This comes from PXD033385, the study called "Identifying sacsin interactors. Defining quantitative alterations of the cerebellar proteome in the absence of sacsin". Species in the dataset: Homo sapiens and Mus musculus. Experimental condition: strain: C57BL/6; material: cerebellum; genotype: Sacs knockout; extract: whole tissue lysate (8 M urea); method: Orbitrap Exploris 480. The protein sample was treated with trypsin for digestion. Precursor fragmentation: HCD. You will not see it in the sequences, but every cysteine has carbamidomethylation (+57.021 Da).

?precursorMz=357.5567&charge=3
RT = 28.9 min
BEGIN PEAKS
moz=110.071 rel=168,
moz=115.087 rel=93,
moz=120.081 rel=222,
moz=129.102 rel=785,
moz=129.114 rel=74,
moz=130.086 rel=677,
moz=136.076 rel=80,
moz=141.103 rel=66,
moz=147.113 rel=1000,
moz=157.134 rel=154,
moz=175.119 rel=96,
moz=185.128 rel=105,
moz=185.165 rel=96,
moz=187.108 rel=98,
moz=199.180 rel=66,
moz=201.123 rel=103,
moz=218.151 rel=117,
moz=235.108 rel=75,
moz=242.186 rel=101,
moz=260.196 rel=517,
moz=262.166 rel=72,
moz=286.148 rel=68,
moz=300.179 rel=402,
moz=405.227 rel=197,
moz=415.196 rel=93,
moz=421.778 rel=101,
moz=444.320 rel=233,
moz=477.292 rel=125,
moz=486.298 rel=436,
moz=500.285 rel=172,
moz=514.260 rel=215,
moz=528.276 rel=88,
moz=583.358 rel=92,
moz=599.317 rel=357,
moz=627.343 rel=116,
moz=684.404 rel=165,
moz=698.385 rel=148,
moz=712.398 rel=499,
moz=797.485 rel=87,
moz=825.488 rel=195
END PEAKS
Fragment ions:
- y1 +K, 147.113
- y2 +L, 260.196
- y4 +AI, 444.320
- y7^2 +REI, 421.778
- y8^2 +E, 486.298
- b4, 514.260
- b5 +I, 627.343
- b6 +A, 698.385
- y1-H2O, 129.102
- y1-NH3, 130.086
- y2-H2O, 242.186
- y8-H2O^2, 477.292
- a2, 201.123
- int. IA-CO, 157.134
- int. IA, 185.128
- int. ERE, 415.196
- int. EREI, 528.276
- R immonium, 129.114
Likeliest peptide: VEREIAILK (prob. 99%)
Modified residues: none
Formula: C48H87N13O14
Calculated mass: 1069.6495 Da
Measured neutral mass: 1069.648 Da
Order not shown by the fragments: R3-E4